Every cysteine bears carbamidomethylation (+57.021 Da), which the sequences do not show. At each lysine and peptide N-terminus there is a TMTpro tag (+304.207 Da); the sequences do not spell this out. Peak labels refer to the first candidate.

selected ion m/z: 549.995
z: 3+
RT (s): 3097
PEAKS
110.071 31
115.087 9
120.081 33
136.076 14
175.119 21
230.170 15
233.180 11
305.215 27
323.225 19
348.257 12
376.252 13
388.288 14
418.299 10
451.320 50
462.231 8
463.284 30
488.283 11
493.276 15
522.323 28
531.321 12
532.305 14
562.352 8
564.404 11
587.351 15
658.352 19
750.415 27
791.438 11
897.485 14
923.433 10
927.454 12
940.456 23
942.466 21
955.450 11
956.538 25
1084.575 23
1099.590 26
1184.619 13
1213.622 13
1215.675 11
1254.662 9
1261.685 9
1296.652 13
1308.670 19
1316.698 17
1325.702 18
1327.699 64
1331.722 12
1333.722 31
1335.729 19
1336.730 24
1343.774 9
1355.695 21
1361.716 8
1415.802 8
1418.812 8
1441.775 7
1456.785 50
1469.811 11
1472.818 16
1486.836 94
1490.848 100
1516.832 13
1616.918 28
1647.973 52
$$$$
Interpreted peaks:
ion	m/z
p	1647.97
y1	451.32
F immonium	120.08
whole tag	305.22
b6	1084.58
Y immonium	136.08
b2-NH3	531.32
b4-NH3	791.44
y2	564.40
Interpretation: SRPYFELK (good)
Modifications: only the fixed ones
Molecular formula: C65[13C]14H124N14[15N]4O19
Matched intensity: 17%
Backbone bonds with an ion: 2 of 7
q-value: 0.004
Residues whose order the peaks leave open: S1-E6

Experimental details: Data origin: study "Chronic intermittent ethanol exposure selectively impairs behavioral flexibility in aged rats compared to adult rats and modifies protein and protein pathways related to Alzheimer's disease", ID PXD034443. Source organism: Rattus norvegicus. Experimental condition: material: hippocampus; time: aged (70 weeks old at start); tmt mix: ethanol gavage and water gavage rats; fraction: 13. Proteins were subjected to digestion with trypsin. Instrument: Q Exactive HF.